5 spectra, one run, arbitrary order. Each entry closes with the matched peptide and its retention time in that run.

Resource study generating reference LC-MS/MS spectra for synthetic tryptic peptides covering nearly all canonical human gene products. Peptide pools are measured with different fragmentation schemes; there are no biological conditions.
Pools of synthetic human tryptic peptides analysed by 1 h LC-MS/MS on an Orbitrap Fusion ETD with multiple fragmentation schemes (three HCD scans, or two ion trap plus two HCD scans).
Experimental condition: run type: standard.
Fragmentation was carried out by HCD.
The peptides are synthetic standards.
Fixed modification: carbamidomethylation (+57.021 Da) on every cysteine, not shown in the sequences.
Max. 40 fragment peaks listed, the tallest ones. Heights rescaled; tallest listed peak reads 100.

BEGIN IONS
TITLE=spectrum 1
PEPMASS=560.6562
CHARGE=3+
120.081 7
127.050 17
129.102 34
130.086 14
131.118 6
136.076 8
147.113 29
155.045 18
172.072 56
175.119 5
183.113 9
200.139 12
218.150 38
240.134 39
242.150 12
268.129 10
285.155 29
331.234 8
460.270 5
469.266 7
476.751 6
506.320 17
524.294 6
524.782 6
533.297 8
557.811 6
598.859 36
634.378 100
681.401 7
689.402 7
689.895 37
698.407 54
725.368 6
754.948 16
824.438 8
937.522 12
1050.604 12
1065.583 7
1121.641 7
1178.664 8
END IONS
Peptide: GNLQAGQPRTVNLLAK [almost certain]
Fragment ions: 129.102 -> y1-H2O, 130.086 -> y1-NH3, 147.113 -> y1, 155.045 -> b2-NH3, 172.072 -> b2, 200.139 -> y2-H2O, 218.150 -> y2, 242.150 -> LQ internal, 268.129 -> b3-NH3, 285.155 -> b3, 331.234 -> y3, 506.320 -> y9++, 598.859 -> y11++, 634.378 -> y12++, 681.401 -> PRTVNL internal, 689.402 -> y13-H2O++, 689.895 -> y13-NH3++, 698.407 -> y13++, 754.948 -> y14++
Retention time: 30.5 min

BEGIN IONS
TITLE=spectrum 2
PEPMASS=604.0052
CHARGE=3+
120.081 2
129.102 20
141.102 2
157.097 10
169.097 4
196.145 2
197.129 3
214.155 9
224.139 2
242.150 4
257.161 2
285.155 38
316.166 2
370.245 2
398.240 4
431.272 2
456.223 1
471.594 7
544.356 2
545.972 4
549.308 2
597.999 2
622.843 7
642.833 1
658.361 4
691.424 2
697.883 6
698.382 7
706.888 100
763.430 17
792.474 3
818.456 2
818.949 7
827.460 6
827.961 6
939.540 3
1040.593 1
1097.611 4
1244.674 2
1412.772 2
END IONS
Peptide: GVQIPAFGTFTFIRQK [almost certain]
Fragment ions: 120.081 -> F immonium, 129.102 -> a2, 141.102 -> PA-CO internal, 157.097 -> b2, 169.097 -> PA internal, 214.155 -> QI-CO internal, 242.150 -> QI internal, 257.161 -> a3, 285.155 -> b3, 316.166 -> PAF internal, 370.245 -> a4, 398.240 -> b4, 431.272 -> y3, 544.356 -> y4, 549.308 -> y9++, 597.999 -> prec-H2O+++, 622.843 -> y10++, 658.361 -> y11++, 691.424 -> y5, 697.883 -> y12-H2O++, 698.382 -> y12-H2O++ isotope, 706.888 -> y12++, 763.430 -> y13++, 792.474 -> y6, 818.456 -> y14-H2O++, 818.949 -> y14-NH3++, 827.460 -> y14++, 827.961 -> y14++ isotope, 939.540 -> y7, 1040.593 -> y8, 1097.611 -> y9, 1244.674 -> y10, 1412.772 -> y12
Retention time: 50.2 min

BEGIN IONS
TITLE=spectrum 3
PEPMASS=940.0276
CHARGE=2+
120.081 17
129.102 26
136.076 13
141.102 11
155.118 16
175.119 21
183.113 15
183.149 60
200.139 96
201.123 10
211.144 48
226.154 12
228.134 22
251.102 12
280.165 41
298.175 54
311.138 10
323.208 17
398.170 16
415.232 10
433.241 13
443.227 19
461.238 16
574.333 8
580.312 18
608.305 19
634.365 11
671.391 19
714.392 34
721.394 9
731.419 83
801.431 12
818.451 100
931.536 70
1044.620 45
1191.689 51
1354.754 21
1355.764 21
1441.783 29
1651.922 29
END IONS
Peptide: NIPLSYFLISPPKSFR [almost certain]
Fragment ions: 120.081 -> F immonium, 136.076 -> Y immonium, 175.119 -> y1, 183.113 -> LS-H2O internal, 183.149 -> IP-CO internal, 200.139 -> a2, 201.123 -> LS internal, 211.144 -> IP internal, 226.154 -> PK internal, 228.134 -> b2, 251.102 -> SY internal, 280.165 -> PLS-H2O internal, 298.175 -> PLS internal, 311.138 -> YF internal, 323.208 -> PPK internal, 398.170 -> SYF internal, 461.238 -> PLSY internal, 608.305 -> PLSYF internal, 634.365 -> y5, 714.392 -> y6-NH3, 721.394 -> y12++, 731.419 -> y6, 801.431 -> y7-NH3, 818.451 -> y7, 931.536 -> y8, 1044.620 -> y9, 1191.689 -> y10, 1354.754 -> y11, 1355.764 -> y11 isotope, 1441.783 -> y12, 1651.922 -> y14
Retention time: 53.4 min

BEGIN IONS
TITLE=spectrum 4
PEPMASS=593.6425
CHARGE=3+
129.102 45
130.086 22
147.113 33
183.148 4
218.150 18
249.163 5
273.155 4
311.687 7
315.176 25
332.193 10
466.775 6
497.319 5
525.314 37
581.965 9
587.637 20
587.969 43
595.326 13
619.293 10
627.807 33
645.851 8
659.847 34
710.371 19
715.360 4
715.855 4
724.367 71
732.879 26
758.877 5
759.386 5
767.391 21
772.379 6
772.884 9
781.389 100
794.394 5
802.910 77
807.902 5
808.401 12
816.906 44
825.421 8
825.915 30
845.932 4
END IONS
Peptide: ASRPLPPGRQEEENAK [almost certain]
Fragment ions: 129.102 -> y1-H2O, 130.086 -> y1-NH3, 147.113 -> y1, 218.150 -> y2, 311.687 -> b6++, 315.176 -> b3, 332.193 -> y3, 466.775 -> b9++, 497.319 -> a5, 525.314 -> b5, 587.637 -> prec-H2O+++, 587.969 -> prec-NH3+++, 595.326 -> b11++, 619.293 -> y11-NH3++, 627.807 -> y11++, 659.847 -> b12++, 715.360 -> b13-H2O++, 715.855 -> b13-NH3++, 724.367 -> b13++, 732.879 -> y13++, 772.379 -> b14-H2O++, 772.884 -> b14-H2O++ isotope, 781.389 -> b14++, 807.902 -> b15-H2O++, 808.401 -> b15-NH3++, 816.906 -> b15++, 845.932 -> y15-NH3++
Retention time: 13.3 min

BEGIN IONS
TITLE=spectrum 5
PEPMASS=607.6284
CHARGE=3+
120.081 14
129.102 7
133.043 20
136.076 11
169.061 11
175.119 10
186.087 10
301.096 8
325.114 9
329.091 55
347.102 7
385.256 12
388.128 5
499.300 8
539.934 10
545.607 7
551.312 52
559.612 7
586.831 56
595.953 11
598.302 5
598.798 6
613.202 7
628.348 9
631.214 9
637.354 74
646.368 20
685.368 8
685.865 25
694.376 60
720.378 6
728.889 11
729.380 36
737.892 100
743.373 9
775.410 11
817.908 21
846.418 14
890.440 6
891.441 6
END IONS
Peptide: EGCSNTAGRIEFNPIR [almost certain]
Fragment ions: 120.081 -> F immonium, 133.043 -> C(cam) immonium, 169.061 -> b2-H2O, 175.119 -> y1, 329.091 -> b3-H2O, 347.102 -> b3, 385.256 -> y3, 499.300 -> y4, 545.607 -> y14+++, 551.312 -> y9++, 586.831 -> y10++, 628.348 -> y11-H2O++, 631.214 -> b6-H2O, 637.354 -> y11++, 646.368 -> y5, 685.368 -> y12-H2O++, 685.865 -> y12-NH3++, 694.376 -> y12++, 728.889 -> y13-H2O++, 729.380 -> y13-NH3++, 737.892 -> y13++, 775.410 -> y6, 817.908 -> y14++, 846.418 -> y15++
Retention time: 32.5 min